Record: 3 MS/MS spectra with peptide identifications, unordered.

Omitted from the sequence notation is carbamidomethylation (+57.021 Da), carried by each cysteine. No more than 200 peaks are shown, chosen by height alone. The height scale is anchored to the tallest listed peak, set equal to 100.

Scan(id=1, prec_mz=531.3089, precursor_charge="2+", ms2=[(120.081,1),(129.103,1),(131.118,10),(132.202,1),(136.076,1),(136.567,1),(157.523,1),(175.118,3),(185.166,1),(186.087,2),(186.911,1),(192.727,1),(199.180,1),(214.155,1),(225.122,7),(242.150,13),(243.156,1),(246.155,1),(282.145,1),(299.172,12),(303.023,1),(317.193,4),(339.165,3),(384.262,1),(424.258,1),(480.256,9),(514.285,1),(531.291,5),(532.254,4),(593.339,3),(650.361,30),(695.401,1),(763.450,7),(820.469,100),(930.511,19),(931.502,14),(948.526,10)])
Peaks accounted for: 175.118 is y1 +R, 246.155 is y2 +A, 317.193 is y3 +A, 480.256 is y4 +Y, 593.339 is y5 +L, 650.361 is y6 +G, 763.450 is y7 +L, 820.469 is y8 +G, 948.526 is y9 +Q, 242.150 is b2 +IQ, 299.172 is b3 +G, 931.502 is y9-NH3, 225.122 is b2-NH3, 282.145 is b3-NH3, 214.155 is a2, 186.087 is internal QG, 136.076 is immonium Y, 243.156 is b2+i
Potential peptides:
  IQGLGLYAAR 99%
Mass error: +0.3 ppm
Observed mass: 1060.603 Da

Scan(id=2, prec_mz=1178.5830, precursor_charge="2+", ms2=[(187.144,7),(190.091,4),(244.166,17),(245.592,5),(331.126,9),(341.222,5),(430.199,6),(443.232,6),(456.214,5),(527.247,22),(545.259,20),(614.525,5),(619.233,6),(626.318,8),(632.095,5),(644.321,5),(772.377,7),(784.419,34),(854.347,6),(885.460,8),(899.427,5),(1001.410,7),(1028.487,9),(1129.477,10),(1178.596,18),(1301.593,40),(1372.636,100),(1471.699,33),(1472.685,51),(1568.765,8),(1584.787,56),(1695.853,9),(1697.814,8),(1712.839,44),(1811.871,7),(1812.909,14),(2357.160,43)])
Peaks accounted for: 244.166 is y2 +PK, 784.419 is y6, 899.427 is y7 +D, 1028.487 is y8 +E, 1301.593 is y10 +CI, 1372.636 is y11 +A, 1471.699 is y12 +V, 1584.787 is y13 +L, 1712.839 is y14 +Q, 545.259 is b6, 644.321 is b7 +V, 772.377 is b8 +Q, 885.460 is b9 +L, 456.214 is b5-H2O, 527.247 is b6-H2O, 626.318 is b7-H2O, 187.144 is a2, 331.126 is internal DSGA
Potential peptides:
  TLDSGAVQLVACIEDHQFQPK 99%
Mass error: -0.6 ppm
Observed mass: 2355.151 Da

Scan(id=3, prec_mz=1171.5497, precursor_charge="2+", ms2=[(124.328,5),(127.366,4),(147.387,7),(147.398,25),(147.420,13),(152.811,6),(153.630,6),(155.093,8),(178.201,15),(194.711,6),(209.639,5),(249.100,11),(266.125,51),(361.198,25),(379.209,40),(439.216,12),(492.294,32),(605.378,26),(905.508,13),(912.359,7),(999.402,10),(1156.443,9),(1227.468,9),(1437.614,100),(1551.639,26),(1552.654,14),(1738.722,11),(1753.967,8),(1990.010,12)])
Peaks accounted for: 439.216 is y3 +YEK, 912.359 is y7, 1227.468 is y10 +ADE, 1437.614 is y12 +PL, 1551.639 is y13 +N, 266.125 is b2 +HQ, 379.209 is b3 +L, 492.294 is b4 +I, 605.378 is b5 +L, 905.508 is b7 +WN, 249.100 is b2-NH3, 361.198 is b3-H2O, 1552.654 is y13+i
Potential peptides:
  HQLILWNPLADEDNEDYEK 99%
Mass error: -0.6 ppm
Observed mass: 2341.085 Da

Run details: The study covers Spodoptera frugiperda and Trichoplusia ni. Enzyme: trypsin. Fragment peaks have been charge-reduced to 1+ wherever their charge could be determined.